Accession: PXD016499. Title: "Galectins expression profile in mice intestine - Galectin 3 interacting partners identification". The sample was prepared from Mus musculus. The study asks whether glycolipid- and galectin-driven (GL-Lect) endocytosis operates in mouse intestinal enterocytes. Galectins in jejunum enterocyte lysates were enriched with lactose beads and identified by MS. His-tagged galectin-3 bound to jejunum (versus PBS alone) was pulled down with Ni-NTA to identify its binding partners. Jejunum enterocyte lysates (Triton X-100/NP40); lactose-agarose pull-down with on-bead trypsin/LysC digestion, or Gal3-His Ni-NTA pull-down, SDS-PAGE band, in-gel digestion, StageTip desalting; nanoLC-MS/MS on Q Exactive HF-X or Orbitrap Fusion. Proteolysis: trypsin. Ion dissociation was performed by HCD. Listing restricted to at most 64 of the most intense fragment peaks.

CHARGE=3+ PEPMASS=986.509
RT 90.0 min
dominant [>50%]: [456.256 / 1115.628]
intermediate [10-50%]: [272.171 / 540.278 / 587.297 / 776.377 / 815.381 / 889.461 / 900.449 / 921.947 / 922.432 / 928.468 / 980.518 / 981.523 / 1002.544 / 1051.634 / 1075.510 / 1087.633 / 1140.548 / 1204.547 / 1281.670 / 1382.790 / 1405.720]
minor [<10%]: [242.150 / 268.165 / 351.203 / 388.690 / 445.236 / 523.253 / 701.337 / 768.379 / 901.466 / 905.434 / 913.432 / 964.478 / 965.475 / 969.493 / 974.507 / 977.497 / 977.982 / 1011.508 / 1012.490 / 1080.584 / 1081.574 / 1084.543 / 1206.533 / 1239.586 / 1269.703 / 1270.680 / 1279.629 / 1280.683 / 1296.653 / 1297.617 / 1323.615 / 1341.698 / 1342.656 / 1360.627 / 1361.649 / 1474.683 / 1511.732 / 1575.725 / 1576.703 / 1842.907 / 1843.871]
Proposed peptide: RVPFM[Oxidation]ELIIPGITNGVEM[Oxidation]LNNMPSPR
ID confidence: firm, 99%
Modified residues: oxidation on M5 and oxidation on M18 | Elemental formula: C129H213N35O38S3 | Calculated monoisotopic mass: 2956.4973 Da | Share of listed intensity explained: 63% | Cleavages seen: 16 of 25 | Order not shown by the fragments: R1-E6, P10-G11, G15-V16, P23-S24, P25-R26
Fragment matches: 272.171 (y(2) +PR), 456.256 (y(4) +PS), 587.297 (y(5) +M), 701.337 (y(6) +N), 815.381 (y(7) +N), 928.468 (y(8) +L), 1075.510 (y(9) +M[Oxidation]), 1204.547 (y(10) +E), 1360.627 (y(12) +GV), 1474.683 (y(13) +N), 1575.725 (y(14) +T), 921.947 (y(17)²⁺ +PGI), 776.377 (b(6)), 388.690 (b(6)²⁺), 889.461 (b(7) +L), 445.236 (b(7)²⁺), 1002.544 (b(8) +I), 1115.628 (b(9) +I), 1269.703 (b(11) +PG), 1382.790 (b(12) +I), 1011.508 (y(9)-CH4SO), 1140.548 (y(10)-CH4SO), 1511.732 (y(14)-CH4SO), 913.432 (y(17)-NH3²⁺), 969.493 (y(18)-H2O²⁺), 1342.656 (y(24)-H2O²⁺), 1051.634 (b(9)-CH4SO), 1087.633 (a(9)), 268.165 (internal IPG), 540.278 (internal PGITNG)